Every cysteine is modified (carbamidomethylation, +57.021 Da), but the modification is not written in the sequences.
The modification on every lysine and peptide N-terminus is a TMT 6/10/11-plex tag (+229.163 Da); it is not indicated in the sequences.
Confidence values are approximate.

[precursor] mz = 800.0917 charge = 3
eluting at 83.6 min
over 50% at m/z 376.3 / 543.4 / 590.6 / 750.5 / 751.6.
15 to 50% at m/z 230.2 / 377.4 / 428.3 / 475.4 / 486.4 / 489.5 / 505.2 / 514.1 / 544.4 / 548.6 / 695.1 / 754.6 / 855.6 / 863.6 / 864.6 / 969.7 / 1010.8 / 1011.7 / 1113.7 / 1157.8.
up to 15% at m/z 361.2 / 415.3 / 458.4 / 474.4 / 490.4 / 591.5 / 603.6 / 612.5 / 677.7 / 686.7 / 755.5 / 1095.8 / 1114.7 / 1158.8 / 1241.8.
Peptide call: ANAGPNTNGSQFFICTIK
Assignment confidence: very strong, 99%
Modified residues: only the fixed ones; Molecular formula: C100[13C]8H170N26[15N]2O31S; Share of listed intensity explained: 80%; Neutral mass: 2397.253 Da; Termini: one end was not made by the enzyme
Assignments:
- y1, 376.3
- y1 M+1, 377.4
- b2, 415.3
- b7^2, 428.3
- a3, 458.4
- b3, 486.4
- y2, 489.5
- y2 M+1, 490.4
- b9^2, 514.1
- b4, 543.4
- b4 M+1, 544.4
- b10-H2O^2, 548.6
- y3, 590.6
- y3 M+1, 591.5
- a5 or b11-H2O^2, 612.5
- b12^2, 695.1
- y4, 750.5
- b6, 754.6
- b6 M+1, 755.5
- b7, 855.6
- y5, 863.6
- y5 M+1, 864.6
- b8, 969.7
- y6, 1010.8
- y6 M+1, 1011.7
- b10, 1113.7
- b10 M+1, 1114.7
- y7, 1157.8
- y7 M+1, 1158.8
- b11, 1241.8

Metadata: Sampled organism(s): Homo sapiens. Peptides were produced with trypsin as the protease. Which instrument and fragmentation? Orbitrap Fusion and HCD. Fragment m/z values are accurate only to about 0.5.